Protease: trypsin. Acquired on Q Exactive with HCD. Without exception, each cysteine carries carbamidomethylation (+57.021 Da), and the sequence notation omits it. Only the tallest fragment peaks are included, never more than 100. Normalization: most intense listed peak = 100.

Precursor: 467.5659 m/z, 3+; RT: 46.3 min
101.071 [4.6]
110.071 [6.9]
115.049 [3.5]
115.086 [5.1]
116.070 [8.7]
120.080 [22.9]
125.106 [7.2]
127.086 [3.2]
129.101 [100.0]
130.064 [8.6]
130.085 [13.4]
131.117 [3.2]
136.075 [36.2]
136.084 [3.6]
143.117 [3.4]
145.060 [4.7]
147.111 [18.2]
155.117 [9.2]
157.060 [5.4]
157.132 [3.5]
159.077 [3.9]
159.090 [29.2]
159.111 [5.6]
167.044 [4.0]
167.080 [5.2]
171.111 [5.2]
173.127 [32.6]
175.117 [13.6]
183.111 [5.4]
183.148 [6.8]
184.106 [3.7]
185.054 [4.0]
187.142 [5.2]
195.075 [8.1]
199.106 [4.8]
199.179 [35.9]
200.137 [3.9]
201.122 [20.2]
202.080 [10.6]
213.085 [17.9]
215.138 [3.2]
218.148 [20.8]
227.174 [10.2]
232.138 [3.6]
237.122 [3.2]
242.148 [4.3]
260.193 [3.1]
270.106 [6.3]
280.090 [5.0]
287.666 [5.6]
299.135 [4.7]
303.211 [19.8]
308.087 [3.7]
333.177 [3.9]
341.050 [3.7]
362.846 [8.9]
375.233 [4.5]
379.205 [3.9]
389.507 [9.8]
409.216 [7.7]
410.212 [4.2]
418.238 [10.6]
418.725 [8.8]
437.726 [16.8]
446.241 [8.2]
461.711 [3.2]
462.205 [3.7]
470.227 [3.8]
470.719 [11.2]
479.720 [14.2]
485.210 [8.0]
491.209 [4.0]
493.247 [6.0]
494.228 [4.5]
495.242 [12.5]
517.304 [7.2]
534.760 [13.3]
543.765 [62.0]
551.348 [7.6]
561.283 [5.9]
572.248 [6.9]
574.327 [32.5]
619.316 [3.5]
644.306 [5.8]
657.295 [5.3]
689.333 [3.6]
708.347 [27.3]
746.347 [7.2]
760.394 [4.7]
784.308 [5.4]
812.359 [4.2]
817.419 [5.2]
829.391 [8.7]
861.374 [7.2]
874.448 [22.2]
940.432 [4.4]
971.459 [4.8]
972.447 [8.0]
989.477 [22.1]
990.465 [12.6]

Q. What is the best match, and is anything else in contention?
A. LSNPN(deam)GGWGVDRK - near certain

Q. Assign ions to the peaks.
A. 129.10 -> y1-H2O, 130.09 -> y1-NH3, 147.11 -> y1, 159.09 -> imm(W), 173.13 -> a2, 183.11 -> b2-H2O, 201.12 -> b2, 270.11 -> internal PN(deam)G, 287.67 -> y5 2+, 303.21 -> y2, 362.85 -> y10 3+, 409.22 -> y7 2+, 418.24 -> y3, 437.73 -> y8 2+, 495.24 -> y9 2+, 517.30 -> y4, 534.76 -> y10-H2O 2+, 543.77 -> y10 2+, 574.33 -> y5, 644.31 -> y12 2+, 817.42 -> y7, 874.45 -> y8, 971.46 -> y9-H2O, 972.45 -> y9-NH3, 989.48 -> y9